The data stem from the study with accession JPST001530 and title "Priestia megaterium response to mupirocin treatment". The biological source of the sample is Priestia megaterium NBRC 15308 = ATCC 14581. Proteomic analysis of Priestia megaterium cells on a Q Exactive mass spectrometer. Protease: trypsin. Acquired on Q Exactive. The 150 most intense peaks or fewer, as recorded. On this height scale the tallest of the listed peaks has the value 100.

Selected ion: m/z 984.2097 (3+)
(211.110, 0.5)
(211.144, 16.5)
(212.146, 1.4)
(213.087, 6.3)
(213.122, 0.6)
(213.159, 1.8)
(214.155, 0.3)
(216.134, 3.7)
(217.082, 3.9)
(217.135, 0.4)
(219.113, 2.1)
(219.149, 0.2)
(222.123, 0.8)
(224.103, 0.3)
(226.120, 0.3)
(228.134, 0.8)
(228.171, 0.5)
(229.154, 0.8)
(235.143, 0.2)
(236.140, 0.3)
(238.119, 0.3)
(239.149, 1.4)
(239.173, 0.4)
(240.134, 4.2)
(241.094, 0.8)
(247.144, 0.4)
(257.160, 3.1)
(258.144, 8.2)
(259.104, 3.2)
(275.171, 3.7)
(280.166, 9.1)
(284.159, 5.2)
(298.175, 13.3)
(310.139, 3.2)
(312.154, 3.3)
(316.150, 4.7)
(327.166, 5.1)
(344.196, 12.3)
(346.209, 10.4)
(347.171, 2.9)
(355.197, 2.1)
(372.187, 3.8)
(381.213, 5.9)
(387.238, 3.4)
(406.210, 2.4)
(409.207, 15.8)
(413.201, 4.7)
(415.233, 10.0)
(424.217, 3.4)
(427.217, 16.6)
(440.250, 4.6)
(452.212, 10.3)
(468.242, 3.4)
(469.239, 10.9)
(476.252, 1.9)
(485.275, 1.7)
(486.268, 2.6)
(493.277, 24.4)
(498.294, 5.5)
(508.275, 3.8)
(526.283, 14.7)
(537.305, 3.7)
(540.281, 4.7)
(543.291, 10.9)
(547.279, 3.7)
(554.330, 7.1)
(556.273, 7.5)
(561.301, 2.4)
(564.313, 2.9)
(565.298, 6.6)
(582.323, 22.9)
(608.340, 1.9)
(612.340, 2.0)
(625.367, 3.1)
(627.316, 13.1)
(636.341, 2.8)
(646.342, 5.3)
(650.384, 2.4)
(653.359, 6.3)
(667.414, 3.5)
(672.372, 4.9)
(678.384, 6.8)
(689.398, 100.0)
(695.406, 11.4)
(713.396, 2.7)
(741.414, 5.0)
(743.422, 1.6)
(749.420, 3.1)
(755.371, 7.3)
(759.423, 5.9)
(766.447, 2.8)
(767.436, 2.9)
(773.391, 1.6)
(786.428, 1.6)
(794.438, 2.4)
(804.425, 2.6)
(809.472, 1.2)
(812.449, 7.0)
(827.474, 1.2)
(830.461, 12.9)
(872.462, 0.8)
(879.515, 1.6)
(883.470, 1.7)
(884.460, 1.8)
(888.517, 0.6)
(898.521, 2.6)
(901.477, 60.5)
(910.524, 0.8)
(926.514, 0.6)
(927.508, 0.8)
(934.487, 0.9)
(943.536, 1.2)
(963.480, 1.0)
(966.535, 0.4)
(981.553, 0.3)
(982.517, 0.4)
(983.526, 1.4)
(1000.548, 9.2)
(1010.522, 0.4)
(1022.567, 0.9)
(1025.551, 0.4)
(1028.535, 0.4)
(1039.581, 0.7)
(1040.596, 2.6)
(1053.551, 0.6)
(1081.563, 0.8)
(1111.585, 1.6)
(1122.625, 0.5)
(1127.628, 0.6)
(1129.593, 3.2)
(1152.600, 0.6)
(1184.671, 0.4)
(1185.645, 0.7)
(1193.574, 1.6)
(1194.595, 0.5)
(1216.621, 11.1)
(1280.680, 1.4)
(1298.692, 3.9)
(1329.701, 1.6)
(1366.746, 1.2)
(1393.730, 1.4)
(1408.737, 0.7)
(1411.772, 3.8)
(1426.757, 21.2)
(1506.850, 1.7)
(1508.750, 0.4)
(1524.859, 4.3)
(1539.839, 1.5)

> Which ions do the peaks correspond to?
211.144 internal PL, 212.146 internal PL isotope, 213.087 internal PD, 213.159 internal VL, 216.134 b_2, 217.082 internal SE, 217.135 b_2 isotope, 219.113 internal FA, 228.134 internal NI, 241.094 internal SGN-H2O, 247.144 y_4++, 257.160 y_2-H2O, 258.144 y_2-NH3, 259.104 internal SGN, 275.171 y_2, 280.166 internal PLS-H2O, 298.175 internal PLS, 310.139 internal PDP, 312.154 internal VPD, 316.150 internal SEV, 327.166 b_3-H2O, 344.196 internal PVF, 346.209 y_3, 347.171 internal FAQ, 355.197 internal PLSG, 372.187 internal LSGN, 409.207 internal VPDP, 413.201 internal SEVP, 415.233 internal PVFA, 427.217 internal PISE, 469.239 internal PLSGN, 476.252 y_4-NH3, 493.277 y_4, 526.283 internal PISEV, 543.291 internal PVFAQ, 556.273 internal PDPVF, 564.313 b_11++, 565.298 y_10++, 582.323 internal PLSGNI, 627.316 internal PDPVFA, 646.342 b_6, 672.372 y_6-NH3, 689.398 y_6, 741.414 b_7-H2O, 759.423 b_7, 804.425 y_7, 812.449 b_8-H2O, 830.461 b_8, 883.470 y_8-H2O, 901.477 y_8, 927.508 b_9, 1000.548 y_9, 1040.596 b_10, 1111.585 y_10-H2O, 1127.628 b_11, 1129.593 y_10, 1216.621 y_11, 1280.680 b_13-H2O, 1298.692 b_13, 1329.701 y_12, 1408.737 y_13-H2O, 1411.772 b_14, 1426.757 y_13, 1506.850 b_15-H2O, 1524.859 b_15, 1539.839 y_14

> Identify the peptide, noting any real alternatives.
SKETTVLAPLSGNILPISEVPDPVFAQK (high, 99%)

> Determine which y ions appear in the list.
y2, y3, y4, y6, y7, y8, y9, y10, y11, y12, y13 and y14.